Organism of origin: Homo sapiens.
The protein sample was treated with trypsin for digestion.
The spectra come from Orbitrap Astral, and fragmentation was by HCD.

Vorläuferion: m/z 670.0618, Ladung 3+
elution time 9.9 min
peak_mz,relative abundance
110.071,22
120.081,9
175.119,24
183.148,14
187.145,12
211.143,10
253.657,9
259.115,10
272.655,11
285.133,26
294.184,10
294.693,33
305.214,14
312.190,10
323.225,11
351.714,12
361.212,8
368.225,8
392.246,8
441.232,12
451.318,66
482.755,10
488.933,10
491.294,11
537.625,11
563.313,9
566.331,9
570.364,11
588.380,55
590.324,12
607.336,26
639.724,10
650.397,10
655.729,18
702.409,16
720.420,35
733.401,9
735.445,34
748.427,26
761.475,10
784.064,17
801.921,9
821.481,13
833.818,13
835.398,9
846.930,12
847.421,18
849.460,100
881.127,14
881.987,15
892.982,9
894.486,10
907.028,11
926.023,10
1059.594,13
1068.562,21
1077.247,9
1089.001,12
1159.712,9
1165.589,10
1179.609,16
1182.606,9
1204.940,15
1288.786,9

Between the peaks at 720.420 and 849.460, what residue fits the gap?
Here the gap is 129.040, a match for glutamate (E) with its residue mass of 129.043.

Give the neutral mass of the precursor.
M = (m/z − 1.00728) × 3 = 2007.164 Da.

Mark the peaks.
849.46 -> b5; 451.32 -> y1; 588.38 -> y2; 720.42 -> b4; 735.45 -> y3; 294.69 -> y2++; 607.34 -> b3; 285.13 -> int(FH); 110.07 -> imm H; 702.41 -> b4-H2O; 305.21 -> tag ion; 183.15 -> int(PL-CO); 1059.59 -> b7; 441.23 -> int(TIEP); 570.36 -> y2-H2O; 312.19 -> int(PLT); 211.14 -> int(PL); 120.08 -> imm F; 1159.71 -> y7; 368.23 -> y3++; 392.25 -> b1

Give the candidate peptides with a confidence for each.
[TMTpro]-SNTIEPLTLFHK[TMTpro] - near certain, 99%